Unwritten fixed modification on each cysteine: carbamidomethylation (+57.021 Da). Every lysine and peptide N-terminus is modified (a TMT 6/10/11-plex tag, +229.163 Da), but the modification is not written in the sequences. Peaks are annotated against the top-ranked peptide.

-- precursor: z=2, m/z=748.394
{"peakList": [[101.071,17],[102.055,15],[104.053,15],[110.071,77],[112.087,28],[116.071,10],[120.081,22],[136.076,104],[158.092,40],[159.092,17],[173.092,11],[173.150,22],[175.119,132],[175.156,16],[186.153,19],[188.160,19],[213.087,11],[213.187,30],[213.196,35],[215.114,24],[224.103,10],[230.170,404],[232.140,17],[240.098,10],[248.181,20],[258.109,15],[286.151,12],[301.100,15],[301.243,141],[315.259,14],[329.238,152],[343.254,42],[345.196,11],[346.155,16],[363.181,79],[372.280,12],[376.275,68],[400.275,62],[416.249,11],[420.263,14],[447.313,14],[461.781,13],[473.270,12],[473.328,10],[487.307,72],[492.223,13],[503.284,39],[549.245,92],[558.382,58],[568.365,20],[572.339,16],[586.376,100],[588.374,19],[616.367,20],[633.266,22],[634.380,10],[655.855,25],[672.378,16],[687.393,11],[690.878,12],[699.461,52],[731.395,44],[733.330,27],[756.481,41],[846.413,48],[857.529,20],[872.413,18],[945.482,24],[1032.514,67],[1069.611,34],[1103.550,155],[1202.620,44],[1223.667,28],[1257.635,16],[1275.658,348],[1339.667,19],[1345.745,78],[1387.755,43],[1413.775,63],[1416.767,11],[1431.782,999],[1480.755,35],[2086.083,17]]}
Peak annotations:
175.119  y1 +R
232.140  y2 +G
363.181  y3 +M
492.223  y4 +E
329.238  b1 +V
400.275  b2 +A
487.307  b3 +S
586.376  b4 +V
699.461  b5 +L
756.481  b6 +G
857.529  b7 +T
158.092  y1-NH3
215.114  y2-NH3
346.155  y3-NH3
733.330  y7-CH4SO
846.413  y8-CH4SO
945.482  y9-CH4SO
1032.514  y10-CH4SO
1103.550  y11-CH4SO
568.365  b4-H2O
1069.611  b9-CH4SO
301.243  a1
372.280  a2
558.382  a4
102.055  imm(E)
104.053  imm(M)
112.087  imm(R-NH3)
230.170  tag ion
First choice: VASVLGTM(+15.99)EMGR
Certainty: firm, 99%
Modified residues: oxidation on M8
Elemental formula: C59[13C]4H111N16[15N]O20S2
Explained intensity: 41%
Bond coverage: 11 of 11

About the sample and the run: Biological source: Homo sapiens. Recorded for this sample: material: esophageal biopsy; multiplexed: Barrett's esophagus, paired adjacent normal and non-Barrett's control biopsies. Digestion was done with trypsin. Instrument: Q Exactive HF-X. Fragments with a clear isotope pattern were recalculated as singly charged ions.